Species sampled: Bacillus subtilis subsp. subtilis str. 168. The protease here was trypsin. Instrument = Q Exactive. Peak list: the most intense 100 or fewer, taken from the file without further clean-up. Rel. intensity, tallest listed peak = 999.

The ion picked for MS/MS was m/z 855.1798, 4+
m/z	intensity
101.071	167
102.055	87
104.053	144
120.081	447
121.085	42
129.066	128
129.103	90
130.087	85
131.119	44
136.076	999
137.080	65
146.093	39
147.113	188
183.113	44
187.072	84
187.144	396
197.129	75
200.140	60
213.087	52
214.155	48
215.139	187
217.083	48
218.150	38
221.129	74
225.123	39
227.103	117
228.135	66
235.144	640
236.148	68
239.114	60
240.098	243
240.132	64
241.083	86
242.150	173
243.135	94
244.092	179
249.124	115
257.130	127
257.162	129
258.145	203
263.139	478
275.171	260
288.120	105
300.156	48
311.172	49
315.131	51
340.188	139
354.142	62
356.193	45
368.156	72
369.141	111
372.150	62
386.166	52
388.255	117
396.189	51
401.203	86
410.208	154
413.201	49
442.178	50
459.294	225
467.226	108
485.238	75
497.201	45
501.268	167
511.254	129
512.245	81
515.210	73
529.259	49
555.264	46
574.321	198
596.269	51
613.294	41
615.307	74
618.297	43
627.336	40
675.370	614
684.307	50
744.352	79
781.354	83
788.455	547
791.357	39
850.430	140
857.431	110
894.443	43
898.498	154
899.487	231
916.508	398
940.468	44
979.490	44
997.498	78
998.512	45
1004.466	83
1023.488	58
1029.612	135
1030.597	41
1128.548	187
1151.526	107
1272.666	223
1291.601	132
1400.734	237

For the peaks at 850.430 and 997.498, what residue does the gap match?
The residue matching the gap of 147.068 is phenylalanine (F), residue mass 147.068.

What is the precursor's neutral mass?
First m/z − 1.00728, then × 4: 3416.690 Da.

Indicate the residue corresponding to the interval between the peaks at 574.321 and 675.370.
The match is threonine (T): gap 101.049, residue mass 101.048.

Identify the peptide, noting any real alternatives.
YVFTPEIFMYLEEQQVGAGGEIQLTDAIQK (99%)

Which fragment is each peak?
101.071	imm. Q
102.055	imm. E
104.053	imm. M
120.081	imm. F
121.085	imm. F 13C
129.066	int(GA)
129.103	y_1-H2O
130.087	y_1-NH3
136.076	imm. Y
137.080	imm. Y 13C
147.113	y_1
187.072	int(GE)
187.144	int(LT-CO)
197.129	int(LT-H2O)
200.140	int(QV-CO)
214.155	int(IQ-CO)
215.139	int(LT)
217.083	int(TD)
221.129	int(FT-CO)
225.123	int(EI-H2O)
227.103	int(PE)
228.135	int(QV)
235.144	a_2
236.148	a_2 13C
242.150	int(IQ)
243.135	int(EI)
244.092	int(GGE)
249.124	int(FT)
257.162	y_2-H2O
258.145	y_2-NH3
263.139	b_2
275.171	y_2
288.120	int(TDA)
300.156	int(GEI)
315.131	int(AGGE)
340.188	int(PEI)
356.193	int(QQV)
368.156	int(EQQ-H2O)
386.166	int(EQQ)
388.255	y_3
401.203	int(LTDA)
410.208	b_3
442.178	int(FMY)
459.294	y_4
485.238	int(EQQV)
511.254	b_4
515.210	int(EEQQ)
555.264	int(IFMY)
574.321	y_5
618.297	int(PEIFM)
675.370	y_6
781.354	int(PEIFMY)
788.455	y_7
850.430	b_7
898.498	y_8-H2O
899.487	y_8-NH3
916.508	y_8
979.490	b_8-H2O
997.498	b_8
1029.612	y_9
1128.548	b_9
1272.666	y_12
1291.601	b_10
1400.734	y_14